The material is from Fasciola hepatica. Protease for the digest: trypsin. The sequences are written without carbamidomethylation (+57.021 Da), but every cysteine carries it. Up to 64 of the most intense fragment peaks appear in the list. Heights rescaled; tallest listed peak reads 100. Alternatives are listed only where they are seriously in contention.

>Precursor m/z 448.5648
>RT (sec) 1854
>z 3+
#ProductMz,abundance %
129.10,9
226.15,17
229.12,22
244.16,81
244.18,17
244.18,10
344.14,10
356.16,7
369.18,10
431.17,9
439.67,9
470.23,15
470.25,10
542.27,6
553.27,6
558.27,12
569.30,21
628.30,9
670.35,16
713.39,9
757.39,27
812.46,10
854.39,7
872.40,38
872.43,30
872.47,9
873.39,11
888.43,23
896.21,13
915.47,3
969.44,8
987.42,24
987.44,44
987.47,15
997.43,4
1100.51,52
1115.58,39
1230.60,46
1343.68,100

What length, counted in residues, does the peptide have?
The peptide has 12 residues.

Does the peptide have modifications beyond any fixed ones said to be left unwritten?
Nope.

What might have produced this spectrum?
LDDSTVTRPDPK
Probability: 0.99
Close rivals: nothing close

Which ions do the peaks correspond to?
y2-H2O	226.15
b2	229.12
y2	244.16
b3	344.14
b4	431.17
internal-TRPD	470.23
y6	713.39
y7	812.46
b8	888.43
b10	1100.51
y10	1115.58
y11	1230.60

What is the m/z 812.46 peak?
That's y7 at m/z 812.46, in other words the last 7 residues (VTRPDPK), charge 1+.

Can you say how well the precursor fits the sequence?
Against the calculated m/z of 448.5649, the error is -0.2 ppm.

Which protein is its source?
Cyclin-Y (D915_004173, A0A4E0RU34), residues 217 to 228.

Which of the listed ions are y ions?
y2, y6, y7, y10 and y11.